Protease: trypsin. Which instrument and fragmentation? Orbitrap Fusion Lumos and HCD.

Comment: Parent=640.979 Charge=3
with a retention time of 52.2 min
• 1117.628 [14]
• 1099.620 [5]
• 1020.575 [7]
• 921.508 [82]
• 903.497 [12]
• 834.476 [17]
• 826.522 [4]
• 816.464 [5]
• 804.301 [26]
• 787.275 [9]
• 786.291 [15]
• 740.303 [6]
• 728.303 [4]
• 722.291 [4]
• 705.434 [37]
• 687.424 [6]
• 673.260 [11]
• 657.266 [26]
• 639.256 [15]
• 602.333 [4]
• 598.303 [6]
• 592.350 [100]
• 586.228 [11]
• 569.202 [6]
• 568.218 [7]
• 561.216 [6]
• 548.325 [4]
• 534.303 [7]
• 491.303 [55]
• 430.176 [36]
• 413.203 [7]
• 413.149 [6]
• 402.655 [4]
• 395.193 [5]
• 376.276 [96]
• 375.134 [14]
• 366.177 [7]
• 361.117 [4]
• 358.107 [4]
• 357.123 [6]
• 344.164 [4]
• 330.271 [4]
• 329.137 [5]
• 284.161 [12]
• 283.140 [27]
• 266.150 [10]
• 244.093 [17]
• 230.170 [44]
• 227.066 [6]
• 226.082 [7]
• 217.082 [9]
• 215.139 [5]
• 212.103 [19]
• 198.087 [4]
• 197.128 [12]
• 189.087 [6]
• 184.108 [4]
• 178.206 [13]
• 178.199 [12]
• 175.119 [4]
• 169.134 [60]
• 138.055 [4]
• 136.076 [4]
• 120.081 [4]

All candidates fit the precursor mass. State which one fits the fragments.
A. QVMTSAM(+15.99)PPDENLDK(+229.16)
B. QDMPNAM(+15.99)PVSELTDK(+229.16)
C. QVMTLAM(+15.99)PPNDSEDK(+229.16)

B = QDMPNAM(+15.99)PVSELTDK(+229.16). The b and y ions that match come to 2 for A, 13 for B and 2 for C.

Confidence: very high
Peak assignments: internal PV-CO = 169.134; internal PN-CO = 184.108; internal SE-CO = 189.087; internal PV = 197.128; internal PN = 212.103; internal LT = 215.139; internal SE = 217.082; b2-H2O = 226.082; b2-NH3 = 227.066; whole tag = 230.170; b2 = 244.093; internal PVS-H2O = 266.150; internal PNA = 283.140; internal PVS = 284.161; internal M(+15.99)PV = 344.164; b3-H2O = 357.123; b3-NH3 = 358.107; b3 = 375.134; y1 = 376.276; internal PVSE = 413.203; internal PNAM(+15.99) = 430.176; y2 = 491.303; b5-H2O = 568.218; b5-NH3 = 569.202; b5 = 586.228; y3 = 592.350; b6-H2O = 639.256; b6 = 657.266; y4-H2O = 687.424; y4 = 705.434; b7-CH4SO = 740.303; b7-H2O = 786.291; b7-NH3 = 787.275; b7 = 804.301; y5-H2O = 816.464; y5 = 834.476; y6-H2O = 903.497; y6 = 921.508; y7 = 1020.575; y8-H2O = 1099.620; y8 = 1117.628